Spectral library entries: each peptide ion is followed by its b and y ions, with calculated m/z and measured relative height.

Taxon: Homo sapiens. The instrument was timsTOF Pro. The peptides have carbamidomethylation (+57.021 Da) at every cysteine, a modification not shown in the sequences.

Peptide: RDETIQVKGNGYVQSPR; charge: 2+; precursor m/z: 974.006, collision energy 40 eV
[487.262,880] (y4);
[743.368,999] (b6);
[806.416,559] (y7);
[842.437,736] (b7);
[920.458,145] (y8);
[1027.553,526] (b9);
[1105.575,868] (y10);
[1141.596,579] (b10);
[1204.643,289] (y11)

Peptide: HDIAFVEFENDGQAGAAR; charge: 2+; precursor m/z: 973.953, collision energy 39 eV
[253.093,668] (b2);
[366.177,999] (b3);
[374.215,871] (y4);
[437.214,579] (b4);
[584.283,315] (b5);
[630.332,406] (y7);
[683.351,849] (b6);
[745.359,338] (y8);
[812.394,413] (b7);
[959.462,481] (b8);
[988.444,496] (y10);
[1088.505,368] (b9);
[1363.624,616] (y13);
[1694.813,75] (y16)

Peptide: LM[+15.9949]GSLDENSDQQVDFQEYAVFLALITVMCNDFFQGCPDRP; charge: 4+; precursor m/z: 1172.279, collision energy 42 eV
[484.251,609] (y4);
[488.719,999] (y8^2+);
[518.264,500] (b5);
[633.291,398] (b6);
[644.282,859] (y5);
[701.304,140] (y6);
[762.334,554] (b7);
[822.324,992] (y13^2+);
[829.362,687] (y7);
[976.431,851] (y8);
[1206.494,507] (b11)

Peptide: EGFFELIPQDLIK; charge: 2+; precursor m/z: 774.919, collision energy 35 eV
[334.140,477] (b3);
[481.208,541] (b4);
[610.251,585] (b5);
[713.419,999] (y6);
[723.335,465] (b6);
[826.503,986] (y7);
[836.419,229] (b7);
[933.472,382] (b8);
[939.587,528] (y8);
[1068.630,363] (y9);
[1215.698,318] (y10)

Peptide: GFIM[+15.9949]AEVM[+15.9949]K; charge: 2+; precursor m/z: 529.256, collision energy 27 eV
[318.181,988] (b3);
[393.217,999] (y3);
[465.217,909] (b4);
[522.259,842] (y4);
[536.254,831] (b5);
[593.296,258] (y5);
[740.332,988] (y6);
[764.365,618] (b7);
[853.416,247] (y7)

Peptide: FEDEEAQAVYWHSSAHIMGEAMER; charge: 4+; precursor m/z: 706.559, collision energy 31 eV
[277.118,773] (b2);
[304.162,561] (y2);
[392.145,999] (b3);
[412.175,486] (y7^2+);
[468.717,534] (y8^2+);
[506.239,349] (y4);
[521.188,164] (b4);
[616.282,493] (y11^2+);
[635.282,637] (y5);
[650.230,602] (b5);
[659.798,719] (y12^2+);
[692.303,869] (y6);
[721.268,363] (b6);
[728.327,835] (y13^2+);
[821.367,678] (y14^2+);
[823.344,144] (y7);
[849.326,520] (b7);
[902.898,547] (y15^2+);
[920.363,445] (b8);
[936.428,198] (y8);
[944.400,547] (b16^2+);
[952.433,540] (y16^2+);
[987.951,424] (y17^2+);
[1019.432,335] (b9);
[1051.980,62] (y18^2+);
[1073.487,465] (y9);
[1087.499,335] (y19^2+);
[1144.524,335] (y10);
[1318.588,144] (y12)

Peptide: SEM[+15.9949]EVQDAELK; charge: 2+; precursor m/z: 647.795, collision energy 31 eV
[217.082,318] (b2);
[260.197,565] (y2);
[364.117,221] (b3);
[389.239,284] (y3);
[460.277,402] (y4);
[493.160,520] (b4);
[575.304,718] (y5);
[592.228,939] (b5);
[703.362,547] (y6);
[720.287,313] (b6);
[802.430,999] (y7);
[835.314,260] (b7);
[906.351,187] (b8);
[931.473,710] (y8);
[1035.394,263] (b9);
[1078.509,436] (y9);
[1148.478,239] (b10);
[1207.551,79] (y10)

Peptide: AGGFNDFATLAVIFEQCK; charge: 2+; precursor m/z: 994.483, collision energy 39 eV
[435.202,692] (y3);
[564.245,720] (y4);
[709.294,350] (b7);
[711.313,342] (y5);
[824.397,378] (y6);
[994.463,400] (b10);
[994.503,999] (y8);
[1065.500,271] (b11);
[1279.672,549] (y11)

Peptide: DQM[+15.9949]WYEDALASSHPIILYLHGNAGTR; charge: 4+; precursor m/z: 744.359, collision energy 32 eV
[244.093,999] (b2);
[333.188,617] (y3);
[356.678,808] (y7^2+);
[391.128,789] (b3);
[404.225,506] (y4);
[494.752,142] (y9^2+);
[518.268,234] (y5);
[575.290,444] (y6);
[577.208,555] (b4);
[712.349,734] (y7);
[712.904,462] (y13^2+);
[740.271,302] (b5);
[824.950,462] (y15^2+);
[825.433,771] (y8);
[868.466,524] (y16^2+);
[903.984,851] (y17^2+);
[960.526,475] (y18^2+);
[996.045,796] (y19^2+);
[1199.611,382] (y22^2+);
[1424.801,130] (y13)

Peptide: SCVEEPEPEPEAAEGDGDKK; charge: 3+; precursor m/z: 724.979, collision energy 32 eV
[248.070,350] (b2);
[275.208,160] (y2);
[347.138,364] (b3);
[445.714,160] (y9^2+);
[447.256,156] (y4);
[476.181,717] (b4);
[510.236,146] (y10^2+);
[558.762,555] (y11^2+);
[562.283,110] (y5);
[605.224,620] (b5);
[619.305,208] (y6);
[671.810,284] (y13^2+);
[702.276,232] (b6);
[736.331,519] (y14^2+);
[748.347,236] (y7);
[784.857,999] (y15^2+);
[819.384,162] (y8);
[831.319,384] (b7);
[849.379,372] (y16^2+);
[890.421,94] (y9);
[913.900,489] (y17^2+);
[963.434,274] (y18^2+);
[1019.464,146] (y10);
[1057.414,228] (b9);
[1116.517,138] (y11);
[1245.559,106] (y12);
[1342.612,76] (y13)

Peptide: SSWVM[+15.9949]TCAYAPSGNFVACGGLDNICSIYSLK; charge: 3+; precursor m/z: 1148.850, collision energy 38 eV
[260.197,781] (y2);
[347.229,999] (y3);
[510.292,459] (y4);
[607.254,459] (b5);
[623.376,774] (y5);
[708.302,508] (b6);
[710.408,572] (y6);
[800.379,774] (y14^2+);
[835.897,669] (y15^2+);
[870.439,459] (y7);
[885.432,798] (y16^2+);
[939.370,435] (b8);
[983.523,379] (y8);
[1015.987,500] (y18^2+);
[1097.566,250] (y9);
[1102.433,354] (b9);
[1136.541,790] (y21^2+);
[1172.059,660] (y22^2+);
[1173.470,830] (b10);
[1212.593,483] (y10);
[1419.648,765] (y26^2+);
[1439.720,556] (y13);
[1670.788,274] (y15)

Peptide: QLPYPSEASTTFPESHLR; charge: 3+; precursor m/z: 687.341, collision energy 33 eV
[242.150,907] (b2);
[369.698,600] (y6^2+);
[425.262,950] (y3);
[443.233,729] (y7^2+);
[502.266,607] (b4);
[512.294,386] (y4);
[544.280,674] (y9^2+);
[599.319,55] (b5);
[641.337,521] (y5);
[687.836,533] (y12^2+);
[731.352,968] (y13^2+);
[738.389,999] (y6);
[779.878,552] (y14^2+);
[815.393,276] (b7);
[861.410,472] (y15^2+);
[885.458,429] (y7);
[886.430,337] (b8);
[909.936,950] (y16^2+);
[966.479,233] (y17^2+);
[986.505,552] (y8);
[1087.553,417] (y9);
[1245.622,472] (y11);
[1374.665,331] (y12);
[1558.750,294] (y14)

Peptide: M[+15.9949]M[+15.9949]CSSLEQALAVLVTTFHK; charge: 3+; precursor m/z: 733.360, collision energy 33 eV
[629.173,999] (b5);
[633.336,830] (y5);
[732.404,804] (y6);
[742.257,817] (b6);
[845.488,817] (y7);
[871.299,609] (b7);
[944.556,765] (y8);
[1015.594,467] (y9);
[1070.395,817] (b9);
[1128.678,117] (y10)